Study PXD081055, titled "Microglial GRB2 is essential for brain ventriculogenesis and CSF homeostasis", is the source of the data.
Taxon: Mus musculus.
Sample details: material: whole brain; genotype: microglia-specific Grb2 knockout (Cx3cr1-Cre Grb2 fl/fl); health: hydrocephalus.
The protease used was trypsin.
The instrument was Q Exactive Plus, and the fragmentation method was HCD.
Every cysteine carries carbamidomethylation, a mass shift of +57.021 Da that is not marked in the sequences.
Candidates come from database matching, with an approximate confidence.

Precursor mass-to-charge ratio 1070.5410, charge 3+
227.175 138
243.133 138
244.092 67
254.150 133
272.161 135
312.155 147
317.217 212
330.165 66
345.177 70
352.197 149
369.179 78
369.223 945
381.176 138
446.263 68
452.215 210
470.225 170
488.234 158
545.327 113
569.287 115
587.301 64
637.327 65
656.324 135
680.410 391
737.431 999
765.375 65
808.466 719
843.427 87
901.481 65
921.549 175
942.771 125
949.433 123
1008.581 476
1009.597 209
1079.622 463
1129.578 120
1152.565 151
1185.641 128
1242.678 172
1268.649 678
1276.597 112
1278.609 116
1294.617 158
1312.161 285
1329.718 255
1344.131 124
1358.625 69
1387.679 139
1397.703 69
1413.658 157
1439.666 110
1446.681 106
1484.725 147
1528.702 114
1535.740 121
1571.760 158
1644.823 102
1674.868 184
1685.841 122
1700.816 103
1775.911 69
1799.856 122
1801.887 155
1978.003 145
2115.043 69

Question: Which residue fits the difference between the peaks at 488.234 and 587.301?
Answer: Gap 99.067: valine (V), residue mass 99.068.

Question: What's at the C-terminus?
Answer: The residue is arginine (R).

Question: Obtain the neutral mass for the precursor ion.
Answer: 3208.601 Da; that is (m/z − 1.00728) times 3.

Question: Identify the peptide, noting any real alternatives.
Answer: ELSSAVSPPNLHSDTPTFSYASLAGPTIPPR (confidence 99%)

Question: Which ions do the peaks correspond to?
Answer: 243.133 b2+ | 254.150 int(ASL-H2O) | 272.161 int(ASL) | 312.155 b3-H2O+ | 330.165 b3+ | 345.177 int(SSAV) | 352.197 y3-NH3+ | 369.223 y3+ | 470.225 b5-H2O+ | 488.234 b5+ | 569.287 b6-H2O+ | 587.301 b6+ | 656.324 b7-H2O+ | 680.410 y6+ | 737.431 y7+ | 808.466 y8+ | 921.549 y9+ | 1008.581 y10+ | 1079.622 y11+ | 1242.678 y12+ | 1268.649 y24++ | 1312.161 y25++ | 1329.718 y13+ | 1535.740 b15+ | 1674.868 y16+ | 1775.911 y17+ | 1978.003 y19+ | 2115.043 y20+

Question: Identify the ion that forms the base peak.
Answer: For m/z 737.431, the assignment is y7+: the last 7 residues (GPTIPPR), charge 1+.